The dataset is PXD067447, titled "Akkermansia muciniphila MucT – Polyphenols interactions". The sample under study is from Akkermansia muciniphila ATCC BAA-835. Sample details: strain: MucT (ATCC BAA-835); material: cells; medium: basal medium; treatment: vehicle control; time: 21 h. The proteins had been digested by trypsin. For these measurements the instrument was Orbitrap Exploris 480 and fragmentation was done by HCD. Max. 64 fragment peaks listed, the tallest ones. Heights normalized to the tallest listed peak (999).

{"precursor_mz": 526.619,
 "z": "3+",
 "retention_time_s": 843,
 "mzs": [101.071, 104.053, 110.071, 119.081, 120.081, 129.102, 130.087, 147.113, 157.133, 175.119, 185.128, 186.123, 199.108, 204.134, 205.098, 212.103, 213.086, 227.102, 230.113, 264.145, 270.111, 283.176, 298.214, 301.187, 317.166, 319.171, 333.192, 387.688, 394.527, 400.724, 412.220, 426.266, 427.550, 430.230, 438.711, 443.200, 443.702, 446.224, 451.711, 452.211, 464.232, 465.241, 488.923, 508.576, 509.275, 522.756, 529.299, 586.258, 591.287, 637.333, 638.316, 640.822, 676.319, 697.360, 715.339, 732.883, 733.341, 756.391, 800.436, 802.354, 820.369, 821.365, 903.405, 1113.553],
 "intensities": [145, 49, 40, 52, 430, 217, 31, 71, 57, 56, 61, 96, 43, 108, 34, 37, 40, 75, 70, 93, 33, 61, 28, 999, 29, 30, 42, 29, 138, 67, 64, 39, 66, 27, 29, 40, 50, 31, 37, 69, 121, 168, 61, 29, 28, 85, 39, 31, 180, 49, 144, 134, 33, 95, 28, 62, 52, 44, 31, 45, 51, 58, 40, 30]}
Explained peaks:
y1 +R 175.119
y7 800.436
y7 2+ 400.724
y8 2+ +E 465.241
y9 2+ +D 522.756
y10 2+ +H 591.287
y11 2+ +V 640.822
y11 3+ 427.550
y12 2+ +I 697.360
y13 2+ +A 732.883
y13 3+ 488.923
b2 +IA 185.128
b3 +I 298.214
a2 157.133
immonium H 110.071
Peptide matches:
1. IAIVHDEPGVTRDR, probability 0.99
Modifications: none
Formula: C67H112N22O22
Intensity explained: 22%
Backbone bonds with an ion: 8 of 13
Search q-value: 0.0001
Taxon: Akkermansia muciniphila
Probably mixed in: FGKMPDGSTQPEPGK, 3+, precursor 525.92. Ions: y1 147.113, y2 204.134, b2 205.098, y3 301.187, b3 333.192, y4 430.230, b4 464.232, y7 756.391, b8 820.369